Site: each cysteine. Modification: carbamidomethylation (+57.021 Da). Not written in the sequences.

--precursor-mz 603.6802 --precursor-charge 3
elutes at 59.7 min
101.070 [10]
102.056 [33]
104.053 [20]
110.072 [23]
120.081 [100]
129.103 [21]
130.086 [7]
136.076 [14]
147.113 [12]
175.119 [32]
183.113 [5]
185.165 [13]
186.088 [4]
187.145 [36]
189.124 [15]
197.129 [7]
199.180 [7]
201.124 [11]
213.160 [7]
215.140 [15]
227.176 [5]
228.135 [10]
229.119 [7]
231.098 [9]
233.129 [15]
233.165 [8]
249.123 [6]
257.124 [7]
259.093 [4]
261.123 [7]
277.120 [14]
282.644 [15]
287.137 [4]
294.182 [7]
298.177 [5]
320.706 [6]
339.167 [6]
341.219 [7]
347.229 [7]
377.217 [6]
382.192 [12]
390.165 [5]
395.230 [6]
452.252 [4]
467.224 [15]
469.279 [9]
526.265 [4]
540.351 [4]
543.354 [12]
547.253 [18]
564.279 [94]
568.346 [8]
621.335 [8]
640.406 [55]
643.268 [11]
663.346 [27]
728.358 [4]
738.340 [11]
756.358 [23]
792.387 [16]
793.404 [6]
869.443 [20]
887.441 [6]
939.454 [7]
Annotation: y1 +K 147.113 | y3 +TV 347.229 | y5 +PV 543.354 | y6 +P 640.406 | y6^2 320.706 | b2 +LV 213.160 | b3 +Q 341.219 | b5 +GA 469.279 | b6 +V 568.346 | y1-18 129.103 | y1-17 130.086 | y4-17^2 215.140 | y7-18^2 377.217 | b5-17 452.252 | a2 185.165 | a6 540.351 | int GAV 228.135 | int QGA 257.124 | int PPV 294.182 | int PVT 298.177 | int PPVT 395.230 | Imm-Q 101.070 | Imm-E 102.056 | Imm-M 104.053
Suggested sequence: LVQGAVLVEEMPPVTVK
Match probability: 99%
Competing matches: none in contention
Calculated mass: 1808.0118 Da; Intensity explained: 31%; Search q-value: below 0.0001; Neutral mass: 1808.019 Da; Residues whose order the peaks leave open: L1-V2, G4-A5, L7-M11, P13-V14, T15-V16
Further peaks fit a co-eluting peptide: MLHCTLLFEVPYER (3+), giving y1 175.119 | b3 382.192 | y3 467.224 | y4 564.279 | b5 643.268 | y5 663.346 | b6 756.358 | y6 792.387 | b7 869.443 | y7 939.454

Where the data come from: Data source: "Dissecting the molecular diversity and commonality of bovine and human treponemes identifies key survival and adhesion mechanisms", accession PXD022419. Experimental condition: material: cell pellet. Digestion protease: trypsin. Recorded on Q Exactive.